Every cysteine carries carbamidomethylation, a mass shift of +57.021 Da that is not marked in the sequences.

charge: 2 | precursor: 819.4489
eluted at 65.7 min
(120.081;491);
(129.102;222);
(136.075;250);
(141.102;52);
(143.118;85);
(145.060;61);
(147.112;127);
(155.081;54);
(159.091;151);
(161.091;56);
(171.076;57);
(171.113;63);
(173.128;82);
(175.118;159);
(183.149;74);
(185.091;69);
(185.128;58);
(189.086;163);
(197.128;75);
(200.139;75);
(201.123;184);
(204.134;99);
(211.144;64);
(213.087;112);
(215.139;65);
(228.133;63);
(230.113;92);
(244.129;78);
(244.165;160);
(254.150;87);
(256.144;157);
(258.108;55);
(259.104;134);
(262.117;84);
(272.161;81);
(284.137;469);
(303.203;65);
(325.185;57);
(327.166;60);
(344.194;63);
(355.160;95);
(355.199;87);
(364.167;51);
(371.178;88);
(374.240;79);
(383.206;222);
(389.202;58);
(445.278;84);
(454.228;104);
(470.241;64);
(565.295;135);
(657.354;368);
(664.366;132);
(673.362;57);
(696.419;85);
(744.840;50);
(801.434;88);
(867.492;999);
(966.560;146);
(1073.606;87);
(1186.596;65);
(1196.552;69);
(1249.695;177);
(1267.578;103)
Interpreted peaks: [(147.112, "y1"), (204.134, "y2"), (303.203, "y3"), (374.240, "y4"), (445.278, "y5"), (657.354, "y7"), (867.492, "y9"), (966.560, "y10"), (1249.695, "y12"), (189.086, "b2"), (389.202, "b4"), (129.102, "y1-H2O"), (171.076, "b2-H2O"), (161.091, "a2"), (228.133, "internal AVG"), (258.108, "internal DAA"), (355.160, "internal PDAA"), (383.206, "internal PWV"), (454.228, "internal PDAAV"), (470.241, "internal SPWV"), (565.295, "internal PLPDAA"), (159.091, "imm(W)")]
Candidate: TSLSPWVPLPDAAVGK (99%)
Modified residues: none | Molecular formula: C76H120N18O22 | Precursor error: +0.5 ppm | Explained intensity: 44% | Protein's organism: Phaeodactylum tricornutum | Measured neutral mass: 1636.883 Da

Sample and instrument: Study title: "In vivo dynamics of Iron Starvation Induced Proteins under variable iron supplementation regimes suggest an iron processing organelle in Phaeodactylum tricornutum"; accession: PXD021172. The biological source of the sample is Phaeodactylum tricornutum. Experimental condition: material: cells. enzyme=trypsin. Acquisition was done on Q Exactive Plus.